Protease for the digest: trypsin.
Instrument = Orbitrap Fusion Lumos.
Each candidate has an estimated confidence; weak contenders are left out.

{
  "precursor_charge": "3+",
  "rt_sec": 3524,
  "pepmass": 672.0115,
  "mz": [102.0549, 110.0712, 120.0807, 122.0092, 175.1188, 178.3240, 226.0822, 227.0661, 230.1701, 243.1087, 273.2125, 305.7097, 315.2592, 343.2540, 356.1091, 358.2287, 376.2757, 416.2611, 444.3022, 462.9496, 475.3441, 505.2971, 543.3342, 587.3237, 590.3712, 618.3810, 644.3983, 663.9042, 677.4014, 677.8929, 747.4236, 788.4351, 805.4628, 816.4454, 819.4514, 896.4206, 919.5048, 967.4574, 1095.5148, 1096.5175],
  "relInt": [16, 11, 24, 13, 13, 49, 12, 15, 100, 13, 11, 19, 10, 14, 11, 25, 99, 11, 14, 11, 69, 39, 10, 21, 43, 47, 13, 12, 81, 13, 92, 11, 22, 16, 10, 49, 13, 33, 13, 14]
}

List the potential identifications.
[TMT6plex]-QFLEC[Methylthio]AQNQSDVK[TMT6plex]
How sure: 0.99

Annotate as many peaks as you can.
immonium E (102.0549); immonium F (120.0807); whole tag (230.1701); internal QN (243.1087); b1 (358.2287); y1 (376.2757); y2 (475.3441); b2 (505.2971); y3 (590.3712); b3 (618.3810); y4 (677.4014); b4 (747.4236); y5-17 (788.4351); y5 (805.4628); b5 (896.4206); y6 (919.5048); b6 (967.4574); b7 (1095.5148); b7 M+1 (1096.5175)